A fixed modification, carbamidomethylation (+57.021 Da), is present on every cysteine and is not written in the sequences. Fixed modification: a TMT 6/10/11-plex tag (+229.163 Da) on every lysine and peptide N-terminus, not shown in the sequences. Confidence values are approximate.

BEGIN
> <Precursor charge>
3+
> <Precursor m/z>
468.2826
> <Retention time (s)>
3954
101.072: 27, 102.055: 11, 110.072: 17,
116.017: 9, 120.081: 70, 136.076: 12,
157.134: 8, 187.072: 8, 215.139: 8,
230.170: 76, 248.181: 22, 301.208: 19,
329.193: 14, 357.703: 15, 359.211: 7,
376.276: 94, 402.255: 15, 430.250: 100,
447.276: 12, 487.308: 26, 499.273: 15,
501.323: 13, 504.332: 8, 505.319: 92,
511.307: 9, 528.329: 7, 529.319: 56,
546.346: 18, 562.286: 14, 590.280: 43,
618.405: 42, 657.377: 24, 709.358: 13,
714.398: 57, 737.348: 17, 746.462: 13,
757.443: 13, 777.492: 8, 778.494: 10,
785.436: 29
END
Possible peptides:
1. AEVQGALEK (99%)
Modifications: only the fixed ones; Theoretical neutral mass: 1401.8233 Da; Precursor error: +1.9 ppm; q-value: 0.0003; From protein: C4a anaphylatoxin (A0ABI7YU38); Measured neutral mass: 1401.826 Da; Residues the ladder does not order: none
Assigned peaks:
430.250	b2
376.276	y1
505.319	y2
230.170	whole tag
714.398	b5
529.319	b3
618.405	y3
785.436	b6
101.072	imm Q
487.308	y2-H2O
657.377	b4
301.208	b1
402.255	a2
501.323	a3
746.462	y5
757.443	a6
102.055	imm E
511.307	b3-H2O

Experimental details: This sample is of Felis catus origin. Recorded for this sample: material: serum. Cleavage enzyme: trypsin. The instrument was Q Exactive.